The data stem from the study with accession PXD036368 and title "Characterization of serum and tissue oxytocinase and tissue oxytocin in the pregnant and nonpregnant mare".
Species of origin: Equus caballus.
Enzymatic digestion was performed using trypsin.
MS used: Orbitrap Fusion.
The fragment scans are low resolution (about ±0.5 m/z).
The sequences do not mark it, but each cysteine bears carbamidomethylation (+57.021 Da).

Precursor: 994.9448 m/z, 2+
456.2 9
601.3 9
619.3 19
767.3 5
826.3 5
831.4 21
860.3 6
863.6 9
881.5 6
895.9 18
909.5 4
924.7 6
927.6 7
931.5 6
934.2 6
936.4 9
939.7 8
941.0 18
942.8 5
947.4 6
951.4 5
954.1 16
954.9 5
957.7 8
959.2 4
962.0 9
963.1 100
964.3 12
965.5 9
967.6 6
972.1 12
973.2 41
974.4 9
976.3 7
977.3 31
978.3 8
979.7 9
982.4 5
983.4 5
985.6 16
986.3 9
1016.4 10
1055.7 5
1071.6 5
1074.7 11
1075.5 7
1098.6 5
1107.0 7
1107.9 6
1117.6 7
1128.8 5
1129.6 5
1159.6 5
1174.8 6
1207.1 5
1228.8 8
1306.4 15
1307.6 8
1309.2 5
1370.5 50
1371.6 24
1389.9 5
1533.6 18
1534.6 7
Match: TPEKYPNADLTM(ox)NYCR (90%)
Mods: oxidation on M12 | Theoretical neutral mass: 1987.8768 Da | Share of listed intensity explained: 34% | Cleavages seen: 7 of 15 | Source protein: Plasminogen (PLG, A0A9L0SQ87) | Position in protein: 479-494 | Organism: Equus caballus | Observed mass: 1987.875 Da | Order not fixed by the main ion series: T1-P2, P6-N7, A8-D9, T11-R16
Fragment ions: 456.2 (b4), 601.3 (b5-H2O), 619.3 (b5), 767.3 (y12++), 831.4 (y13++), 860.3 (y6), 895.9 (y14++), 973.2 (y7), 974.4 (y7 isotope), 1016.4 (b9), 1159.6 (y9), 1370.5 (y11), 1371.6 (y11 isotope), 1533.6 (y12), 1534.6 (y12 isotope)